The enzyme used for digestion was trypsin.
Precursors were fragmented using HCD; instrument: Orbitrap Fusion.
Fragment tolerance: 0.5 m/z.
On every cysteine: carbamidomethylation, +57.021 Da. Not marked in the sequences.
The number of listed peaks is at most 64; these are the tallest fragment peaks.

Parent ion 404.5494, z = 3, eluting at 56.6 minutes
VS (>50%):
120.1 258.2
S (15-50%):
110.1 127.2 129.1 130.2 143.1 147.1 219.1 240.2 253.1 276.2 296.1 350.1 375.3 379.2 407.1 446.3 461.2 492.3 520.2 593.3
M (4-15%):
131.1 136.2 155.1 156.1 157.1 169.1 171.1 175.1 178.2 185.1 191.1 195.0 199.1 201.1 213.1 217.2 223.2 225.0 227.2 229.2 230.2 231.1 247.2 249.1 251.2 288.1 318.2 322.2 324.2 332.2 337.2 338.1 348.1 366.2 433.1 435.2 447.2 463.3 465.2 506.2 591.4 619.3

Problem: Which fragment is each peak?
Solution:
mz,ion
110.1,immonium H
120.1,immonium F
129.1,y1-H2O
147.1,y1
155.1,b2
258.2,y2-H2O
276.2,y2
375.3,y3
379.2,a4
407.1,b4
446.3,y4
447.2,y4 isotope
520.2,b5
593.3,y5
619.3,b6

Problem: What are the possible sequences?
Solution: GPDHIVFAVEK
Match probability: 0.99

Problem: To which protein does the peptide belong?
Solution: Proteasome subunit alpha type (AB1Y20_001366, A0AB34K9F0), residues 38 to 48.

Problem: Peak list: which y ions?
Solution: y1, y2, y3, y4 and y5.